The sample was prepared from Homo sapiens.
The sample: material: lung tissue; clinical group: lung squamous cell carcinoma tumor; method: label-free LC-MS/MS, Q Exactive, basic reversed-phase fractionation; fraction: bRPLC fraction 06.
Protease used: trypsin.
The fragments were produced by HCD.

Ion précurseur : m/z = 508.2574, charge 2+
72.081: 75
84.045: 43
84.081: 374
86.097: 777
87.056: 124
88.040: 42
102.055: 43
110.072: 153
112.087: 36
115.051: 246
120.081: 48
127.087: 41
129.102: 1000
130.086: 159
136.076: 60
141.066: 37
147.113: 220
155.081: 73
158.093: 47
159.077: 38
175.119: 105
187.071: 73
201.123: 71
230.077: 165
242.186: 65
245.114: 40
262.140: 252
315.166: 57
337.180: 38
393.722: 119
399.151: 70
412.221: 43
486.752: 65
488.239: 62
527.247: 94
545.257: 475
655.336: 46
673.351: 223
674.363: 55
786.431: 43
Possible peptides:
1. (carb)-ADIKGPEDK 99%
Molecular formula: C42H70N12O17; Precursor error: +2.0 ppm; Intensity explained: 85%; From protein: ATP synthase F(1) complex subunit gamma, mitochondrial (ATP5F1C, P36542); Neutral mass: 1014.500 Da
Marked peaks:
m/z 147.113: y1
m/z 262.140: y2
m/z 488.239: y4
m/z 545.257: y5
m/z 673.351: y6
m/z 337.180: y6++
m/z 786.431: y7
m/z 393.722: y7++
m/z 115.051: b1
m/z 230.077: b2
m/z 129.102: y1-H2O
m/z 130.086: y1-NH3
m/z 245.114: y2-NH3
m/z 527.247: y5-H2O
m/z 655.336: y6-H2O
m/z 87.056: a1
m/z 315.166: a3
m/z 127.087: int. GP-CO
m/z 155.081: int. GP
m/z 242.186: int. IK
m/z 399.151: int. GPED
m/z 412.221: int. KGPE
m/z 84.045: imm(E-H2O)
m/z 84.081: imm(K-NH3)
m/z 86.097: imm(L/I)
m/z 88.040: imm(D)
m/z 102.055: imm(E)